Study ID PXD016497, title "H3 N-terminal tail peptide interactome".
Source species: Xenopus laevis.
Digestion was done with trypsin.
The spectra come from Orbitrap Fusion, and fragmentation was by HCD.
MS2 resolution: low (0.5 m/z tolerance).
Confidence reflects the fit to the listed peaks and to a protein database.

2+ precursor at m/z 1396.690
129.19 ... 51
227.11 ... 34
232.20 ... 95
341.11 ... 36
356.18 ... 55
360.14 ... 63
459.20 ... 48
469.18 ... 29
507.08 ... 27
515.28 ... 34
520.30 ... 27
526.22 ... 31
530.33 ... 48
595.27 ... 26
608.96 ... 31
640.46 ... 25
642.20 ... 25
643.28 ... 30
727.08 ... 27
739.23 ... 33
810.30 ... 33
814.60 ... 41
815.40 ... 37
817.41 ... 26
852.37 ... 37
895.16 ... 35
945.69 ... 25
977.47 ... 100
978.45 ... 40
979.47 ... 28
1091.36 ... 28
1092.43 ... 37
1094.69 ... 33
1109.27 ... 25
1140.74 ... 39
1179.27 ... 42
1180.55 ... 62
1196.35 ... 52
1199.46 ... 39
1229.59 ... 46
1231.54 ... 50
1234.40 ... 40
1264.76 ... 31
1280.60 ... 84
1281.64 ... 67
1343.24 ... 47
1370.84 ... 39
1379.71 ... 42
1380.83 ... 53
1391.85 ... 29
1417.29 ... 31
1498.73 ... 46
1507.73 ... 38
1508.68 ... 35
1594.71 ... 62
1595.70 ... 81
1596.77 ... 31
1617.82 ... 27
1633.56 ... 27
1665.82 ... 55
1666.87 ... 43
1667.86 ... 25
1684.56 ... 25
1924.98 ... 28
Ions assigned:
* 232.20 = y(2)
* 360.14 = y(3)
* 459.20 = y(4)
* 530.33 = y(5)
* 643.28 = y(6)
* 814.60 = y(8)
* 977.47 = y(9)
* 1092.43 = y(10)
* 1280.60 = y(12)
* 1379.71 = y(13)
* 1507.73 = y(14)
* 1594.71 = y(15)
* 1665.82 = y(16)
* 1196.35 = y(23)(2+)
* 739.23 = b(7)-H2O
* 852.37 = b(8)-H2O
* 1180.55 = b(12)-H2O
* 978.45 = y(9) M+1
* 1281.64 = y(12) M+1
* 1508.68 = y(14) M+1
* 1666.87 = y(16) M+1
Possible peptides: {"SVTNPEELGSLASQVTSDYGNLAVQGR": 0.99}
Chemical formula: C117H190N34O45
Matched intensity: 42%
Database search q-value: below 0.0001
Measured neutral mass: 2791.365 Da
Residues the ladder does not order: S1-N4, P5-L11, T16-S17, G20-N21, G26-R27